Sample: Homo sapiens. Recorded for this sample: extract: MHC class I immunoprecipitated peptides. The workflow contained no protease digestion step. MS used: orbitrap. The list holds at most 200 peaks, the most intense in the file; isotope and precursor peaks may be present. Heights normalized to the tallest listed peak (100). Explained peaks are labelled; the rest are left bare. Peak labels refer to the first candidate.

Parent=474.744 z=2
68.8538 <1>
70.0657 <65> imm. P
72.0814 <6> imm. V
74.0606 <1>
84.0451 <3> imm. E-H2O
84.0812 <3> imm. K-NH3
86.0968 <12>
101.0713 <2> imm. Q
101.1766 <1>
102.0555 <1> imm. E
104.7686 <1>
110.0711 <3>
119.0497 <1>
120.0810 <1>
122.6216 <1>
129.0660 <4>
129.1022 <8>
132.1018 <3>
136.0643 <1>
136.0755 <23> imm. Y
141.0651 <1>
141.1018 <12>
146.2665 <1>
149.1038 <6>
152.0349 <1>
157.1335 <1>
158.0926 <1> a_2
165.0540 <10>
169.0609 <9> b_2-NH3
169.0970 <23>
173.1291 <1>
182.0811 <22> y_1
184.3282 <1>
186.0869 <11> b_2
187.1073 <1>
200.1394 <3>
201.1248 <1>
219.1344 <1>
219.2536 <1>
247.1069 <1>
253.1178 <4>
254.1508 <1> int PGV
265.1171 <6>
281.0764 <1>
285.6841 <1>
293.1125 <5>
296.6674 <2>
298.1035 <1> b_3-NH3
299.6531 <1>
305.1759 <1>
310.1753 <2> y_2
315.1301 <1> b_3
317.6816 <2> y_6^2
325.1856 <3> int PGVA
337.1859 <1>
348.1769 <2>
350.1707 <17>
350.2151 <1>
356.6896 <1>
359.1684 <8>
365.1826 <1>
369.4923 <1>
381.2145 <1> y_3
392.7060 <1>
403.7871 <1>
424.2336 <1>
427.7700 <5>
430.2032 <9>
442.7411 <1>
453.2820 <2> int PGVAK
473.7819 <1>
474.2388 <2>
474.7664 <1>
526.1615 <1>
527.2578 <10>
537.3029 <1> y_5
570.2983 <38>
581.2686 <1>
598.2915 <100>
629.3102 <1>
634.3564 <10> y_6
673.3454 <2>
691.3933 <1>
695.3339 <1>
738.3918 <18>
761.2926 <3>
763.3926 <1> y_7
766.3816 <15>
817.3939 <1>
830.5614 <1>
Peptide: GQEPGVAKY
Chance of being right: 0.99
Other possibilities: -
Modified residues: none
Chemical formula: C42H65N11O14
Monoisotopic mass: 947.4712 Da
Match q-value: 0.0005